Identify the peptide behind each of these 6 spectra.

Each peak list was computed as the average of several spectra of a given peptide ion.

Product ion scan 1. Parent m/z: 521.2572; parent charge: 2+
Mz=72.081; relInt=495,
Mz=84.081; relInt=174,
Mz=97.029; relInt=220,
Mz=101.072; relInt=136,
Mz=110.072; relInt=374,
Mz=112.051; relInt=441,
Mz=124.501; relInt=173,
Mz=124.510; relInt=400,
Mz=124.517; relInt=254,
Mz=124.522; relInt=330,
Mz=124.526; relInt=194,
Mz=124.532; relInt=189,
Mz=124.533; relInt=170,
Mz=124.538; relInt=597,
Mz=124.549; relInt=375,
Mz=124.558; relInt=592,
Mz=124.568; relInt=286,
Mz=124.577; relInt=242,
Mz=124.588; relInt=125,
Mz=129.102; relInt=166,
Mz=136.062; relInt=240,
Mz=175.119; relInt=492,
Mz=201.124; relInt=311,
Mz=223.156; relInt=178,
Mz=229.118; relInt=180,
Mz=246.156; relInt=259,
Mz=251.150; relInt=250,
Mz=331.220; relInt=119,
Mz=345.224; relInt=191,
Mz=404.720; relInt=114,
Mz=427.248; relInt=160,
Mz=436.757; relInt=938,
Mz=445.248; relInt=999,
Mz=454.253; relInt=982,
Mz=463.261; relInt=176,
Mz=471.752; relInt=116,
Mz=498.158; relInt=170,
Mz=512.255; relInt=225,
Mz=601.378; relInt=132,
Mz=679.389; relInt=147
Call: HLTEN(deam)DRR [probable, 90%]
PTMs: deamidation on N5
From protein: Large ribosomal subunit assembly factor BipA (bipA, P0DTT0)
Taxon: Escherichia coli
Labelled peaks:
- immonium H, 110.072
- y1, 175.119
- a2, 223.156
- b2, 251.150
- y2, 331.220
- parent-H2O^2, 512.255

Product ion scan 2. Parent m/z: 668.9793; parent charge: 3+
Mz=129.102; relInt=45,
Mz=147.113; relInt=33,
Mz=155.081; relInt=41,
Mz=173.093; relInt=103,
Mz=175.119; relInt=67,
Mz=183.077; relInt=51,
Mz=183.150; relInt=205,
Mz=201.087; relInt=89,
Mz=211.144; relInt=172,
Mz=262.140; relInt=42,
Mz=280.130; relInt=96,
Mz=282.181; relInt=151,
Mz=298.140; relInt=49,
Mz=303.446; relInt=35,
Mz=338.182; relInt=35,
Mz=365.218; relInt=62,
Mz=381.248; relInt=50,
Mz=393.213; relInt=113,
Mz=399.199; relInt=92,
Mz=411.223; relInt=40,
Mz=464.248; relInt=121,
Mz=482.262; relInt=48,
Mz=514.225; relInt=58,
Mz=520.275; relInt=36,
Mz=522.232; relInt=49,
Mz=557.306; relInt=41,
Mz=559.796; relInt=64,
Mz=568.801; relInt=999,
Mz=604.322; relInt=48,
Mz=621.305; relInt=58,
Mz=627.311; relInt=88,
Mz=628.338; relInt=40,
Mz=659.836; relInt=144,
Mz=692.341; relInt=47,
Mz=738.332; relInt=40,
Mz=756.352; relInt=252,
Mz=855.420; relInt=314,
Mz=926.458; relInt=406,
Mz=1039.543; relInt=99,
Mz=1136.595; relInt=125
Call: GLNHEFKEGDWAVAEM(ox)R [probable, 90%]
PTMs: oxidation on M16
From protein: Exoribonuclease 2 (rnb, P30850)
Taxon: Escherichia coli
Labelled peaks:
- y1, 175.119
- y4, 522.232
- y5-CH4SO, 557.306
- y5, 621.305
- y6-CH4SO, 628.338
- y6, 692.341

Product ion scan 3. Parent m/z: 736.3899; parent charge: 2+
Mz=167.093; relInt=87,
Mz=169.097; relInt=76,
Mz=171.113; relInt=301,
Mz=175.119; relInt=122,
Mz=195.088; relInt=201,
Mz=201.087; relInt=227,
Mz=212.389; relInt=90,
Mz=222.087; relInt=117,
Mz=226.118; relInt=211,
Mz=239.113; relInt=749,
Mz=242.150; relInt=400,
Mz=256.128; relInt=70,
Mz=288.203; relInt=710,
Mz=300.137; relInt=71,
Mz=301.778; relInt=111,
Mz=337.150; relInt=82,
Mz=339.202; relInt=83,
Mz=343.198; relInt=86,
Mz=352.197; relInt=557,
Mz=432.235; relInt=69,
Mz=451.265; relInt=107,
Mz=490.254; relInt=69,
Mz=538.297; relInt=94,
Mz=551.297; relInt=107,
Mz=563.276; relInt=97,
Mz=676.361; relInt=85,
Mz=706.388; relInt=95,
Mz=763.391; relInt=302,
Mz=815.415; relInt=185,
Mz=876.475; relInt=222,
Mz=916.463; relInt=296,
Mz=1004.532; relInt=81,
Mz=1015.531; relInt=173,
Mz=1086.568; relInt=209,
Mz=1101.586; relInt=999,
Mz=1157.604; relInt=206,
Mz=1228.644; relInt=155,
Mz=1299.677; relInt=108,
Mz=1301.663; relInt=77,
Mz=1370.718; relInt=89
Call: GIAEPQLSLMAWR [confident, 99%]
PTMs: none
Labelled peaks:
- b2, 171.113
- y1, 175.119
- b3, 242.150
- int. PQL, 339.202
- y3, 432.235
- y9^2, 551.297
- y4, 563.276
- y5, 676.361
- y6, 763.391
- y7, 876.475
- y8, 1004.532
- y9, 1101.586
- y11, 1301.663

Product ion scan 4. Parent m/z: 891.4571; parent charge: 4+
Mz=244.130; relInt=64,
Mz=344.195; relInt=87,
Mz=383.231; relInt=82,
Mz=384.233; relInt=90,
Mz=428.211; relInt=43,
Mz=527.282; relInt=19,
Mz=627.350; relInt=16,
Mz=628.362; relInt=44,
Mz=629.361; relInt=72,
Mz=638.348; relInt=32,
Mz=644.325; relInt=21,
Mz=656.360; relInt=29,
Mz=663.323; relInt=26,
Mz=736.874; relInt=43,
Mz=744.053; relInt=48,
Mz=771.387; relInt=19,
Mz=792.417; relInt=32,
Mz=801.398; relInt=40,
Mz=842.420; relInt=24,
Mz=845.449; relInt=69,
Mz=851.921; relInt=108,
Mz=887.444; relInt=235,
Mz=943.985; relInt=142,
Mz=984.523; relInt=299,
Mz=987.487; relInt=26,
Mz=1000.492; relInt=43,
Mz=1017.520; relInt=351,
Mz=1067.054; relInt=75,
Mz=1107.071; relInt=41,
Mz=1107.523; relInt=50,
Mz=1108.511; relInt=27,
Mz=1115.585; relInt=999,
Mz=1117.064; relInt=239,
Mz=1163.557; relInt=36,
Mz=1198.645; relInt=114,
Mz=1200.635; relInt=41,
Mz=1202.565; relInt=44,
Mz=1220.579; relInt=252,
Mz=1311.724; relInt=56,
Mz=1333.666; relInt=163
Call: GKLDEIDATGYGIPVFIATEN(deam)QERVPAEYLPR [probable, 90%]
PTMs: deamidation on N21
From protein: Inducible ornithine decarboxylase (speF, P24169)
Taxon: Escherichia coli
Labelled peaks:
- int. PVF, 344.195
- a6, 628.362
- int. PVFIAT, 629.361
- b6-H2O, 638.348
- b6, 656.360
- y12^2, 736.874
- y19^3, 744.053
- b7, 771.387
- y13^2, 801.398
- b8, 842.420
- y7, 845.449
- y14^2, 851.921
- y15^2, 887.444
- y16^2, 943.985
- b10, 1000.492
- y17^2, 1017.520
- y18^2, 1067.054
- y19-NH3^2, 1107.071
- y19^2, 1115.585
- b11, 1163.557
- y21^2, 1200.635
- b12-H2O, 1202.565
- b12, 1220.579
- b13, 1333.666

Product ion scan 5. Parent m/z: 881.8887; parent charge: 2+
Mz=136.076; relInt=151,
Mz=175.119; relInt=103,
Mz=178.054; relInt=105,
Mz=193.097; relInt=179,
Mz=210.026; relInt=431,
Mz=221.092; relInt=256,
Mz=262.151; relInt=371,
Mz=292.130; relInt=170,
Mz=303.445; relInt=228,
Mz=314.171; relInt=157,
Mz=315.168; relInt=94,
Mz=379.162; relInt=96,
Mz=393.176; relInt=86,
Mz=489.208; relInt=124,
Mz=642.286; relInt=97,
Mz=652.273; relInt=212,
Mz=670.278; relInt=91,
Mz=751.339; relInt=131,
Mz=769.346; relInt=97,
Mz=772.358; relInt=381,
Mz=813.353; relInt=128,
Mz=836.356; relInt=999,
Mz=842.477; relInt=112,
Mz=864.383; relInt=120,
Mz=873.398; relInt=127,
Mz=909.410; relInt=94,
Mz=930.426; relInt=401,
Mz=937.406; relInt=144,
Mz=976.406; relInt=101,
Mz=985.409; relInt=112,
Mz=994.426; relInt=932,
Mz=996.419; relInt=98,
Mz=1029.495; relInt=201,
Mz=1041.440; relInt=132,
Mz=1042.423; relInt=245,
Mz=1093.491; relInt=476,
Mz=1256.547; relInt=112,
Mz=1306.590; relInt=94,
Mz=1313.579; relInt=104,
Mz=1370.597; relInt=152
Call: GYATGGYVGTPGSM(ox)ADSR [confident, 99%]
PTMs: oxidation on M14
Labelled peaks:
- immonium Y, 136.076
- y1, 175.119
- a2, 193.097
- b2, 221.092
- y2, 262.151
- b3, 292.130
- int. TGGY, 379.162
- b4, 393.176
- b6-H2O, 489.208
- a7, 642.286
- b7-H2O, 652.273
- b7, 670.278
- b8-H2O, 751.339
- b8, 769.346
- y8-CH4SO, 772.358
- y8, 836.356
- y9-CH4SO, 873.398
- b10-H2O, 909.410
- y10-CH4SO, 930.426
- y9, 937.406
- y10-H2O, 976.406
- y10, 994.426
- y11-CH4SO, 1029.495
- y11, 1093.491
- y12, 1256.547
- y14-CH4SO, 1306.590
- y13, 1313.579
- y14, 1370.597

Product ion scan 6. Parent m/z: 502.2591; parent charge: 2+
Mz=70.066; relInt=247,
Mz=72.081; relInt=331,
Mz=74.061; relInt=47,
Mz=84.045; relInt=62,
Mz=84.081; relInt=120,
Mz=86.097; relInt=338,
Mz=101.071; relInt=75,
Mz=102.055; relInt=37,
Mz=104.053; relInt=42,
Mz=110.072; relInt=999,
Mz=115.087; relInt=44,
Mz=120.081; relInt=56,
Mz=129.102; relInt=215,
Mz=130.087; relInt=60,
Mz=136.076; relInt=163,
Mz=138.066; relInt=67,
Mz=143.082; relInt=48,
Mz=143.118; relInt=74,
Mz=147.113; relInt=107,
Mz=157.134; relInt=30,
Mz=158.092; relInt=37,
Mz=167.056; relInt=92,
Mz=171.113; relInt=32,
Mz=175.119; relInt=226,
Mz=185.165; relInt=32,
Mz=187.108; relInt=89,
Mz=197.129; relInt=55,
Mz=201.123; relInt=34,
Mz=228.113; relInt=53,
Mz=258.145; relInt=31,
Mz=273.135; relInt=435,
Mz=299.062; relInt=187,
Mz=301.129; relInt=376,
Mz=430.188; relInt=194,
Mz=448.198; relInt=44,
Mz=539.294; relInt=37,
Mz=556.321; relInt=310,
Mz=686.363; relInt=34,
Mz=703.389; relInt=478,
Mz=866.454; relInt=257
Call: HYFPVNAR [confident, 99%]
PTMs: none
From protein: Guanosine-inosine kinase (gsk, P0AEW6)
Taxon: Escherichia coli
Labelled peaks:
- immonium P, 70.066
- immonium V, 72.081
- immonium H, 110.072
- immonium F, 120.081
- immonium Y, 136.076
- y1-NH3, 158.092
- y1, 175.119
- int. PV, 197.129
- b2, 301.129
- b3-H2O, 430.188
- b3, 448.198
- y5-NH3, 539.294
- y5, 556.321
- y6-NH3, 686.363
- y6, 703.389
- y7, 866.454

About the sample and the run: Source organism: Escherichia coli. How were the ions fragmented? By HCD.